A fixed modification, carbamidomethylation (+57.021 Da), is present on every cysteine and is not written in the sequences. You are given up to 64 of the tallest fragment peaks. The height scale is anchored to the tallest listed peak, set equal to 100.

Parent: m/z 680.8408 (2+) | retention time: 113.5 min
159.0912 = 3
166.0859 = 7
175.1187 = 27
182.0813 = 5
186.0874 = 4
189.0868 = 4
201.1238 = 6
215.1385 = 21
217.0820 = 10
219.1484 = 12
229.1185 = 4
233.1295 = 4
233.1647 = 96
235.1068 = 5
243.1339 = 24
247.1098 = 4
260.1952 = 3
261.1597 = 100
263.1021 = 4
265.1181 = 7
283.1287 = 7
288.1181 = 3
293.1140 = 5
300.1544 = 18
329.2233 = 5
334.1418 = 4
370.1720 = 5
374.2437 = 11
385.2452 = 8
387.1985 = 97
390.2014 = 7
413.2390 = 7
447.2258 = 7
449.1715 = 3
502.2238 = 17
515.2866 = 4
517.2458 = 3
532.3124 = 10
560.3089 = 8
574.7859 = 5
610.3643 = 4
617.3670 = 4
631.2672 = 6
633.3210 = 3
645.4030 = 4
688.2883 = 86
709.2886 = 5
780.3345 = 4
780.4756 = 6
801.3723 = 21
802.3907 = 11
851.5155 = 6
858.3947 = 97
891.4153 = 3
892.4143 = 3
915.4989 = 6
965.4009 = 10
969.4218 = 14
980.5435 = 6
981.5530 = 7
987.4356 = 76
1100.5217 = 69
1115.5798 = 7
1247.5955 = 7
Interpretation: LFLEGIGEDPDR (prob. 99%)
Modified residues: none; Precursor mass error: +0.0 ppm; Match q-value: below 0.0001; Organism: Aquifex aeolicus; Precursor neutral mass: 1359.667 Da; Order not fixed by the main ion series: P10-D11
Peak labels:
m/z 175.1187: y1
m/z 215.1385: LE-28 internal
m/z 233.1647: a2
m/z 243.1339: LE internal
m/z 261.1597: b2
m/z 300.1544: LEG internal
m/z 370.1720: y3-17
m/z 374.2437: b3
m/z 387.1985: y3
m/z 390.2014: FLE internal
m/z 413.2390: LEGI internal
m/z 447.2258: FLEG internal
m/z 502.2238: y4
m/z 532.3124: a5
m/z 560.3089: b5
m/z 631.2672: y5
m/z 688.2883: y6
m/z 801.3723: y7
m/z 858.3947: y8
m/z 969.4218: y9-18
m/z 987.4356: y9
m/z 1100.5217: y10
m/z 1247.5955: y11

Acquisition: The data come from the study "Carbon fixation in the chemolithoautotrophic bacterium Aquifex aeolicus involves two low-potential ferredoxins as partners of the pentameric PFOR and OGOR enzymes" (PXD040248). organism=Aquifex aeolicus. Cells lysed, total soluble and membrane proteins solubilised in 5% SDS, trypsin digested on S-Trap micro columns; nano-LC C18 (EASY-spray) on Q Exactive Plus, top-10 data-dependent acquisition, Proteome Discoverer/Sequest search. Sample details: strain: VF5; material: cells; medium: SME mineral medium with thiosulfate under H2/CO2; time: late exponential phase; extract: total protein extract (5% SDS), S-Trap digestion. Digested with trypsin. Precursors were fragmented using HCD.